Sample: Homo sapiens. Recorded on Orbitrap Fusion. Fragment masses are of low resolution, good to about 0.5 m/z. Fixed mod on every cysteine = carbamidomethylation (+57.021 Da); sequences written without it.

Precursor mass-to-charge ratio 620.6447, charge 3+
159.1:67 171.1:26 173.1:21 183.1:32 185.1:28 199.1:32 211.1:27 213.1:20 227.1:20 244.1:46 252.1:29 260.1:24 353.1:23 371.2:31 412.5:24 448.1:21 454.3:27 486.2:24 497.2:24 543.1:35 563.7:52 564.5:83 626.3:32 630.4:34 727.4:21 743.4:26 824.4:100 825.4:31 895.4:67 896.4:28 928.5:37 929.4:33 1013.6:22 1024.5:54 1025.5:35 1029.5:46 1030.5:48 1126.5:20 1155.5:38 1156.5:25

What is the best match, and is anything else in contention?
SAVGFNEMEAPTTAYK[+8.0142]K[+8.0142]
Estimated probability: 99%

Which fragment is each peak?
159.1	b2
353.1	b7²⁺
448.1	y8²⁺
454.3	y3
626.3	y5
727.4	y6
824.4	y7
825.4	y7 13C
895.4	y8
896.4	y8 13C
1024.5	y9
1025.5	y9 13C
1155.5	y10
1156.5	y10 13C

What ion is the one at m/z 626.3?
The ion y5 accounts for m/z 626.3: the last 5 residues (TAYKK), charge 1+.

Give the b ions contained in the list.
b2 and b7.